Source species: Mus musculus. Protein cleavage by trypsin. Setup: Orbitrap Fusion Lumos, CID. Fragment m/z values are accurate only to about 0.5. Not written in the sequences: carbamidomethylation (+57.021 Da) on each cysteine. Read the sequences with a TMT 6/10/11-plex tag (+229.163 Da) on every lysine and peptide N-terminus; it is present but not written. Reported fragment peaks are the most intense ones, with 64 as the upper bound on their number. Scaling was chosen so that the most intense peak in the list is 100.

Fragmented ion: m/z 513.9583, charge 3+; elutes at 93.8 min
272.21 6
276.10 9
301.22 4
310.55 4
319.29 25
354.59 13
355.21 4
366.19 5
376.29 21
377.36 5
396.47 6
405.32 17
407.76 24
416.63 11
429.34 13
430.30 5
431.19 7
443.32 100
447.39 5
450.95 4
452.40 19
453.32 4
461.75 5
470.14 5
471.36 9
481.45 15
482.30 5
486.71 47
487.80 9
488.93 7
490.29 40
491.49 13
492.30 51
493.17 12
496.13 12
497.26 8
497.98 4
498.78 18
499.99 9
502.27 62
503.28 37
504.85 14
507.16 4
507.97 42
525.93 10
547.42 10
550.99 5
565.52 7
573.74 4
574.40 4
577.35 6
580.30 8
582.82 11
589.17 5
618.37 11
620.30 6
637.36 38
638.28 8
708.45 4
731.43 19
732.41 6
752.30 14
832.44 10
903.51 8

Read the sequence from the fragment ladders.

With m/z 513.9583 and charge 3+, the precursor has a neutral mass of 1538.853 Da.

y ions in order from the C-terminus, measured from water plus a proton (19.018):
y1 376.29: +357.27 = K(+229.16)
y2 490.29: +114.00 = N
y3 637.36: +147.07 = tentatively F, or M(+15.99)
y4 708.45: +71.09 = A
MH+ - last y ion: 831.41 = a gap that this step does not resolve

b fragments, read from the N-terminus, starting with one proton (1.007):
b? 547.42: +546.41 = a gap that could be M + W, after taking off the terminal +229.16
b? 618.37: +70.95 = A
b? 731.43: +113.06 = L/I
b? 832.44: +101.01 = T
b? 903.51: +71.07 = A
Gap between the last b ion and the whole peptide (MH+, less water): 618.34 = a gap that this step does not resolve

What the steps support is <gap 546.41>ALTA<gap 147.07>NK; they leave the rest open. L stands for leucine or isoleucine, which have the same mass.

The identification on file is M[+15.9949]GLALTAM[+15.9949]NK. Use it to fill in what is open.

Gap 546.41 -> [+229.1629]-M[+15.9949]GL (546.304)
Gap 147.07 -> M[+15.9949] (147.035)
Calculated mass 1538.857 Da; observed 1538.853 Da.

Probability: 99%
Fragment matches: y3++ = 319.29, b5++ = 366.19, y1 = 376.29, y1 isotope = 377.36, y5++ = 405.32, b6-H2O++ = 407.76, b6++ = 416.63, b7-H2O++ = 443.32, b7++ = 452.40, y6++ = 461.75, y2 = 490.29, y2 isotope = 491.49, parent-H2O+++ = 507.97, b8++ = 525.93, b3 = 547.42, b9++ or y9++ = 582.82, b4 = 618.37, y3-NH3 = 620.30, y3 = 637.36, y3 isotope = 638.28, y4 = 708.45, b5 = 731.43, b5 isotope = 732.41, b6 = 832.44, b7 = 903.51